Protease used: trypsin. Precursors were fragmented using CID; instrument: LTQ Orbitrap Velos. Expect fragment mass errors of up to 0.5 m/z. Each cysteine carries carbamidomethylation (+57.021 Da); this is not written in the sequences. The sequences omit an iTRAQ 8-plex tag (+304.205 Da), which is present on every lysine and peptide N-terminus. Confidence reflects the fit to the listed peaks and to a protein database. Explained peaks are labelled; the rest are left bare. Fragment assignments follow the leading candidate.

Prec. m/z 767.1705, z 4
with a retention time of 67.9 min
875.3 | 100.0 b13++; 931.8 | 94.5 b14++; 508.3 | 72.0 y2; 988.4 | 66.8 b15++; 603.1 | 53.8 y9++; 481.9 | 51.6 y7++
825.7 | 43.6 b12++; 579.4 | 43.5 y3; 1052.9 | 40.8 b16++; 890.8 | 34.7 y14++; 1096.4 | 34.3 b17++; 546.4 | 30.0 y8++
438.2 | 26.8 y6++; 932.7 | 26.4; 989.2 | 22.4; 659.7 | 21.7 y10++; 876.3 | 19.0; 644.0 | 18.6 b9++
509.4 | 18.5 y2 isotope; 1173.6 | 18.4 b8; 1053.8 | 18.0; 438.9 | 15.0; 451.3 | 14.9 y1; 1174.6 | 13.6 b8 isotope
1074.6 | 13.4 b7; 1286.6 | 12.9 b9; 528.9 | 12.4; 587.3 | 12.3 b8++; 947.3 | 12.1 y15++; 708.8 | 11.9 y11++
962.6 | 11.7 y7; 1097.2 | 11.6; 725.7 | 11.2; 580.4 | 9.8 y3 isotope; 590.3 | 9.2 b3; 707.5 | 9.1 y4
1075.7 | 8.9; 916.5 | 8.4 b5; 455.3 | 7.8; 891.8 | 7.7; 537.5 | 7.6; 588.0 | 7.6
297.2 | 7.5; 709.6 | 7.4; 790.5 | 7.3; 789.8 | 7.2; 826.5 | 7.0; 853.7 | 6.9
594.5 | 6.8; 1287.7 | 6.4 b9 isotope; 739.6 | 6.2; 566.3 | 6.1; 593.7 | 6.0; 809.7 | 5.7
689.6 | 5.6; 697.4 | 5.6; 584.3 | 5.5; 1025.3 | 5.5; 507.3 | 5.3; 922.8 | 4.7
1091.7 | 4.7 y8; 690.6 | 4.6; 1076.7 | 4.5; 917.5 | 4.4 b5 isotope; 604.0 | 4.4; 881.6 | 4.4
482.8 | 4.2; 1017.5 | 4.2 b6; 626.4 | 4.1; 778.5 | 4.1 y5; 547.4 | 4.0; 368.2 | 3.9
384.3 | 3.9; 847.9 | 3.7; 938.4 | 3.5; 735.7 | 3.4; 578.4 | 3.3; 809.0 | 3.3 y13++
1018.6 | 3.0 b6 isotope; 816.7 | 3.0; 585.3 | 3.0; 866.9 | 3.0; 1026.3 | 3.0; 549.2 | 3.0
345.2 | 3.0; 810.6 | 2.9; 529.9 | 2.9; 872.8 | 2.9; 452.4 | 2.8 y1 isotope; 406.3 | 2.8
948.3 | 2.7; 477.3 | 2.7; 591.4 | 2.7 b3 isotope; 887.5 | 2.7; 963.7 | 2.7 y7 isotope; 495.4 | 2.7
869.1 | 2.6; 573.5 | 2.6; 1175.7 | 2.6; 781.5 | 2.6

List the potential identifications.
GLDYYTGVIYEAVLLESPAQAGK
Confidence: near certain

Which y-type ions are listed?
y1, y2, y3, y4, y5, y6, y7, y8, y9, y10, y11, y13, y14 and y15.